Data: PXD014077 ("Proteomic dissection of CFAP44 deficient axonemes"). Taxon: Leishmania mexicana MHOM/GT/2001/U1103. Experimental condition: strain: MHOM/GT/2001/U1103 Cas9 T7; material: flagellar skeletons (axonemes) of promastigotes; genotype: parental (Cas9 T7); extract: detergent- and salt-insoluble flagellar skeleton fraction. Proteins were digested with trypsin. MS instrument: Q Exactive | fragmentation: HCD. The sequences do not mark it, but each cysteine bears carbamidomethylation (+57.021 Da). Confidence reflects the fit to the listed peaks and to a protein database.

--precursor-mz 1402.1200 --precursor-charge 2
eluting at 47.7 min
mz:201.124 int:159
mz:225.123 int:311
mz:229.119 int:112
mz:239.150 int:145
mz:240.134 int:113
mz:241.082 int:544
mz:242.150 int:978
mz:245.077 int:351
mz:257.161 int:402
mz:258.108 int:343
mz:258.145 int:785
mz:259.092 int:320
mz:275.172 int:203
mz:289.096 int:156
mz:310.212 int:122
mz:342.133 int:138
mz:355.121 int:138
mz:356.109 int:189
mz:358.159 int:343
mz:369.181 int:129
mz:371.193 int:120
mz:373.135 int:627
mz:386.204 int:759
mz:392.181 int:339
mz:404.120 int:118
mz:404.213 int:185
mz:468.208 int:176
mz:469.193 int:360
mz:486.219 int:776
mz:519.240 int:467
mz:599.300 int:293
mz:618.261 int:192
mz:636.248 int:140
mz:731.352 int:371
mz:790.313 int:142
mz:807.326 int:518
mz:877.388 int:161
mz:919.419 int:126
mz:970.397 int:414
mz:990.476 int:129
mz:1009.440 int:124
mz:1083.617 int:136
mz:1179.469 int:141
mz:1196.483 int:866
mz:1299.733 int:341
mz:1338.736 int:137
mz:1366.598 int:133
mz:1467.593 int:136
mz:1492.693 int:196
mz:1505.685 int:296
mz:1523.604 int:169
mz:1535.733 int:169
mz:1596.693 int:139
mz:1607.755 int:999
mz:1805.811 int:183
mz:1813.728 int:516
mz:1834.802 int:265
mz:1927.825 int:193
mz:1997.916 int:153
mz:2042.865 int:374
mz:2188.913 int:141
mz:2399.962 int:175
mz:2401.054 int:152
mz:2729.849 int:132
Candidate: LQEDLYDISMQRDPEYCQDEQK (0.99)
Molecular formula: C117H179N31O45S2
Calculated mass: 2802.2113 Da
Error: +5.1 ppm
Intensity explained: 68%
Bonds covered: 14 of 21
Protein's organism: Leishmania mexicana
Measured neutral mass: 2802.225 Da
What each peak is: internal IS 201.124; b2-NH3 225.123; internal DL 229.119; b2 242.150; internal ED 245.077; y2-H2O 257.161; internal QE 258.108; y2-NH3 258.145; y2 275.172; internal CQ 289.096; internal QED-H2O 355.121; internal EDL 358.159; b3 371.193; internal QED 373.135; y3-H2O 386.204; internal DLY 392.181; internal CQD 404.120; y3 404.213; b4-H2O 468.208; b4-NH3 469.193; b4 486.219; y4 519.240; b5 599.300; y6-NH3 790.313; y6 807.326; b7 877.388; y7 970.397; b8 990.476; y9-NH3 1179.469; y9 1196.483; y11 1467.593; b12 1492.693; b13 1607.755; y14 1813.728